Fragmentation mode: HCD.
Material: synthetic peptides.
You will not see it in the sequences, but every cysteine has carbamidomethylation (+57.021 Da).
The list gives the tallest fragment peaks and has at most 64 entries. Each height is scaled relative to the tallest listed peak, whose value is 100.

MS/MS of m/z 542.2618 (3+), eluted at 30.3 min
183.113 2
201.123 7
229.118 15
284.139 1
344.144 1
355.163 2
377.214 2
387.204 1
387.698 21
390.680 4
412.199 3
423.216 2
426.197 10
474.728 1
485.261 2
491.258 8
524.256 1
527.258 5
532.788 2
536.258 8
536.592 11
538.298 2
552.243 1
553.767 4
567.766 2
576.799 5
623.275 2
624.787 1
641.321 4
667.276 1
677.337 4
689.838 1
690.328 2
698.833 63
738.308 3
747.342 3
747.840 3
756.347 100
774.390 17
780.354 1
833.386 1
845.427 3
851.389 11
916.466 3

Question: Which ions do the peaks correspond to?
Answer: a2 = 201.123; b2 = 229.118; int(PW) = 284.139; b3 = 344.144; b6++ = 355.163; y3 = 377.214; y6++ = 387.698; b7++ = 390.680; y7++ = 423.216; b8++ = 426.197; b9++ = 474.728; y4 = 491.258; prec-H2O+++ = 536.258; prec-NH3+++ = 536.592; b10++ = 567.766; y10++ = 576.799; b11++ = 624.787; y11++ = 641.321; y5 = 677.337; y12-NH3++ = 690.328; y12++ = 698.833; y13-H2O++ = 747.342; y13-NH3++ = 747.840; y13++ = 756.347; y6 = 774.390; b7 = 780.354; b8-H2O = 833.386; y7 = 845.427; b8 = 851.389; y8 = 916.466

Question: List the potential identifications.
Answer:
#1 IDDEVHAAPWNTTR | high, 99%

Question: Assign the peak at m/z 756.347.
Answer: For m/z 756.347, the assignment is y13++: the last 13 residues (DDEVHAAPWNTTR), charge 2+.

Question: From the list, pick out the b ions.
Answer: b2, b3, b6, b7, b8, b9, b10 and b11.

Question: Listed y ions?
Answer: y3, y4, y5, y6, y7, y8, y10, y11, y12 and y13.

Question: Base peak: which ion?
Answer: The ion at m/z 756.347 is y13++, corresponding to the last 13 residues (DDEVHAAPWNTTR), charge 2+.